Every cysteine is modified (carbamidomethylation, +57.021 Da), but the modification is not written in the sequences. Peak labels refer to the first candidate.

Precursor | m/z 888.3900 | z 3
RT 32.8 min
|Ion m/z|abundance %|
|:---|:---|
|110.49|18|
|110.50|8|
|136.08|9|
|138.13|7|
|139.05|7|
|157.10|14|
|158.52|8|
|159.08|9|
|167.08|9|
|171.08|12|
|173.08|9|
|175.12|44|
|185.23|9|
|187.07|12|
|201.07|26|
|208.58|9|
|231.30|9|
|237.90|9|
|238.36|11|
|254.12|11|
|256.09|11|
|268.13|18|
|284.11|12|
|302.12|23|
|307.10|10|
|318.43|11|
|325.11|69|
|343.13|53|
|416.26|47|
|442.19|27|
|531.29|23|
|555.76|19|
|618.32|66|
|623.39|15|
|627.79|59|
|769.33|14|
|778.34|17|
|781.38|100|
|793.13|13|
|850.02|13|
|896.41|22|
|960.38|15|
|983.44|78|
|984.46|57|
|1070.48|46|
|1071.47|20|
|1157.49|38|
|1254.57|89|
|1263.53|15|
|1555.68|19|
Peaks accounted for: immonium Y 136.08, y1 175.12, y3 416.26, y4 531.29, y5 618.32, y11^2 627.79, y6 781.38, y7 896.41, y8 983.44, y9 1070.48, y11 1254.57
Shortlist:
* [Carbamyl]-SSSVTTSETQPCTPSSSDYSDLQR [90%]
Mods: carbamylation on the N-terminus | Calculated monoisotopic mass: 2662.1300 Da | Mass error: +6.8 ppm | Matched intensity: 46% | Bond coverage: 9 of 23 | Protein match: Vasodilator-stimulated phosphoprotein (VASP, P50552) | Location: 323-346 | Organism: Homo sapiens

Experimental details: Sample from Homo sapiens. Fragmentation was carried out by HCD.